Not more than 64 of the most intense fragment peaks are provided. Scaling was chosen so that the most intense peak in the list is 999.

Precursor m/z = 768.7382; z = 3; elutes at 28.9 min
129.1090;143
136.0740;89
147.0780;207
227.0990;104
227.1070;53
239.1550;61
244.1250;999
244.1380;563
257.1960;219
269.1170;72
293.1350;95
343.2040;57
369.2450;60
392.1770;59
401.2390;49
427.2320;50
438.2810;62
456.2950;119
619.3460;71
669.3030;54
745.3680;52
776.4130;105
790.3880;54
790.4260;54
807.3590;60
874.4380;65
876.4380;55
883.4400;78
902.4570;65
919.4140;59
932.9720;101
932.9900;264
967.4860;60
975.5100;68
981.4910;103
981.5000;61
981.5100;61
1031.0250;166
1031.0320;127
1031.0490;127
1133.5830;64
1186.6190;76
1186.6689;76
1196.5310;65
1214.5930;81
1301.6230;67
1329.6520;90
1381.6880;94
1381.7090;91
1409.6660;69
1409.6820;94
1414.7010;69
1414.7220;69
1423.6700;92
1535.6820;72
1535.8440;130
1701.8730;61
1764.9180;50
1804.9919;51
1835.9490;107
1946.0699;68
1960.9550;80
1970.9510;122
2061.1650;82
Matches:
1) DVKIYLDENYERINVPVPQ - 0.90
Calculated mass: 2303.1798 Da; Error: +5.6 ppm; Backbone bonds with an ion: 7 of 18; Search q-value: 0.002; From protein: Integral membrane protein 2C (ITM2C, Q9NQX7); Neutral mass: 2303.193 Da; Residues the ladder does not order: D1-K3, I4-Y5, L6-N14
Annotation: 136.0740 (Y immonium); 147.0780 (y1); 227.0990 (y2-17); 244.1250 (y2); 343.2040 (b3); 619.3460 (b5); 874.4380 (b14-18^2); 883.4400 (b14^2); 932.9720 (b15^2); 981.5000 (b16^2); 1031.0320 (b17^2)

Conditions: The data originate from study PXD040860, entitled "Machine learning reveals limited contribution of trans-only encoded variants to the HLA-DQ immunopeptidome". The biological source of the sample is Homo sapiens. Undigested sample; no protease applied. The instrument used was TripleTOF 5600.